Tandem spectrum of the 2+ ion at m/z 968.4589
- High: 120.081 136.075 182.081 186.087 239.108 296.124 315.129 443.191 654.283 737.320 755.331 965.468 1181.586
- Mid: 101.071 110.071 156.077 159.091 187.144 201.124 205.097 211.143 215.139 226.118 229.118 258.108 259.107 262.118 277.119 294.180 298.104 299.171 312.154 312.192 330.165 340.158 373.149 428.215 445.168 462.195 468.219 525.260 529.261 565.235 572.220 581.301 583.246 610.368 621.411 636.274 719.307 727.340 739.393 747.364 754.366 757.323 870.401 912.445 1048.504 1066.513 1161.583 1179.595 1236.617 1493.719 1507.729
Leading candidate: THTQDATPLTLGQEFGGY, 99%
Calculated mass: 1934.9010 Da; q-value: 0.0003; Observed mass: 1934.903 Da; Specificity: one end was not made by the enzyme; Residues whose order the peaks leave open: T1-T3, P8-L9, Q13-E14
Assigned peaks: 101.07 [imm(Q)]; 110.07 [imm(H)]; 120.08 [imm(F)]; 136.08 [imm(Y)]; 182.08 [y1]; 186.09 [GQ internal]; 187.14 [LT-CO internal]; 205.10 [FG internal]; 211.14 [PL internal]; 215.14 [LT internal]; 258.11 [QE internal]; 259.11 [EF-H2O internal]; 262.12 [FGG internal]; 277.12 [EF internal]; 294.18 [TPL-H2O internal]; 296.12 [y3]; 299.17 [LGQ internal]; 312.19 [TPL internal]; 315.13 [QDA internal]; 340.16 [b3]; 428.22 [LGQE internal]; 443.19 [y4]; 462.20 [GQEF internal]; 468.22 [b4]; 565.24 [b5-H2O]; 581.30 [b11-H2O++]; 583.25 [b5]; 636.27 [b6-H2O]; 654.28 [b6]; 727.34 [a7]; 737.32 [b7-H2O]; 747.36 [b14++]; 755.33 [b7]; 870.40 [y8]; 965.47 [b9]; 1048.50 [b10-H2O]; 1066.51 [b10]; 1161.58 [b11-H2O]; 1179.60 [b11]; 1181.59 [y11]; 1236.62 [b12]; 1493.72 [b14]

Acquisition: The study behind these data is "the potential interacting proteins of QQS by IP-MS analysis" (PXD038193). Sample species: Arabidopsis thaliana. Conditions of this sample: material: anthers; time: flower stage 12-15; genotype: wild type; extract: anti-FLAG immunoprecipitation. Cleavage enzyme: trypsin. Note that the data were acquired on LTQ with HCD fragmentation.